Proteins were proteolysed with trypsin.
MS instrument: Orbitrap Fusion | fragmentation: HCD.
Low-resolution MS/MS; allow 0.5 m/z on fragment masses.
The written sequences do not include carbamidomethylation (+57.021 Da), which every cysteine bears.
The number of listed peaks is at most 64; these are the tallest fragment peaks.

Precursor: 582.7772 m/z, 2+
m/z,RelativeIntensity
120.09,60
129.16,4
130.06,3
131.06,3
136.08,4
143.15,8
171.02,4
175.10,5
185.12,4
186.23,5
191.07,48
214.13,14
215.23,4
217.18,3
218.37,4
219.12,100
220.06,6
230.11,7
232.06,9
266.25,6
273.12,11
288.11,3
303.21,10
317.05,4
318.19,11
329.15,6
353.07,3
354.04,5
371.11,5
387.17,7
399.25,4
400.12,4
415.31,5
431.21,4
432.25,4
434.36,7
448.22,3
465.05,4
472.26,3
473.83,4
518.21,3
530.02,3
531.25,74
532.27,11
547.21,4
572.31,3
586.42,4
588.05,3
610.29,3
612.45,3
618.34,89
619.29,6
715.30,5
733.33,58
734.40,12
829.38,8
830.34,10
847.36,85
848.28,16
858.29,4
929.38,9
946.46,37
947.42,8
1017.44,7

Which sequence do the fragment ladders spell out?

The precursor m/z of 582.7772 at charge 2+ translates to a neutral mass of 1163.540 Da.

Here is the y series, read from the C-terminus and starting from water plus a proton (19.018):
y1 175.10: +156.08 = R
y2 232.06: +56.96 = G
y3 303.21: +71.15 = A
y4 434.36: +131.15 = M
y5 531.25: +96.89 = P
y6 618.34: +87.09 = S
y7 733.33: +114.99 = D
y8 847.36: +114.03 = N
y9 946.46: +99.10 = V
y10 1017.44: +70.98 = A
How far from the last y ion to MH+? 147.11 = F

b ladder, read from the N-terminal end, beginning with a proton (1.007):
b2 219.12: +218.11 = a gap consistent with A + F, or A + M(+15.99), or M + S
b3 318.19: +99.07 = V
b4 432.25: +114.06 = N
b5 547.21: +114.96 = D

Match = FAVNDSPMAGR, mass (calc.) = 1163.539 Da.

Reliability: very high, 99%
Ion assignments: y_1 at 175.10 | y_2 at 232.06 | y_3 at 303.21 | y_4 at 434.36 | y_5 at 531.25 | y_5(2+) at 266.25 | y_6 at 618.34 | y_7 at 733.33 | y_8 at 847.36 | y_9 at 946.46 | y_9(2+) at 473.83 | y_10 at 1017.44 | b_2 at 219.12 | b_3 at 318.19 | b_4 at 432.25 | b_5 at 547.21 | y_2-H2O at 214.13 | y_7-H2O at 715.30 | y_8-H2O at 829.38 | y_8-NH3 at 830.34 | y_9-NH3 at 929.38 | a_2 at 191.07 | y_5 M+1 at 532.27 | y_6 M+1 at 619.29 | y_7 M+1 at 734.40 | y_8 M+1 at 848.28 | y_9 M+1 at 947.42